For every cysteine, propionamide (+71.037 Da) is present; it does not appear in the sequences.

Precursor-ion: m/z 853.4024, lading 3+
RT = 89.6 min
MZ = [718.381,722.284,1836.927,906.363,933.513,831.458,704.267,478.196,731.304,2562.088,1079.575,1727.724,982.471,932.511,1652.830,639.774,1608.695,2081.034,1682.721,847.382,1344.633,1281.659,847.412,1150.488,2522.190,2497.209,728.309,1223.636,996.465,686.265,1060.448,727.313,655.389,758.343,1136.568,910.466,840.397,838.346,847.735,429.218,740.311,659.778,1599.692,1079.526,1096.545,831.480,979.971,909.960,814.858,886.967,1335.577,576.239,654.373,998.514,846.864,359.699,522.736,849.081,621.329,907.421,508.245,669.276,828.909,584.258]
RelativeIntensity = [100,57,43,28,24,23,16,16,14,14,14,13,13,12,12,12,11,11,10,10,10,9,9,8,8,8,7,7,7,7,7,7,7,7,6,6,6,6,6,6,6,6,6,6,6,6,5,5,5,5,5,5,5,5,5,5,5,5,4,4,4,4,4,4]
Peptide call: QFDSPM(+15.99)PSPFQGGSFTLPLDVM(+15.99)K
How sure: 0.99
Mods: oxidation on M6 and oxidation on M22; Theoretical neutral mass: 2557.1869 Da; Precursor mass error: -0.6 ppm; Cleavages seen: 11 of 22; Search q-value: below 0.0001; Organism: Homo sapiens; Observed mass: 2557.185 Da
Fragment matches: y4 at 508.245, y5 at 621.329, y6 at 718.381, y6^2+ at 359.699, y7 at 831.458, y8 at 932.511, y9 at 1079.575, y11 at 1223.636, y15 at 1652.830, y17 at 1836.927, y19 at 2081.034, b4 at 478.196, b6 at 722.284, b8 at 906.363, b10 at 1150.488, b12 at 1335.577, b16 at 1727.724, y17-H2O^2+ at 909.960, y17-NH3^2+ at 910.466, b6-H2O at 704.267, b15-H2O at 1608.695, prec-H2O^3+ at 847.412, prec-NH3^3+ at 847.735

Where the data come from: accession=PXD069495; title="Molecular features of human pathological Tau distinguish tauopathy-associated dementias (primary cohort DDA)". The sample under study is from Homo sapiens. The sample: material: cerebral cortex; clinical group: chronic traumatic encephalopathy; extract: sarkosyl-insoluble fraction. Peptides were produced with trypsin as the protease. Instrument = timsTOF Pro.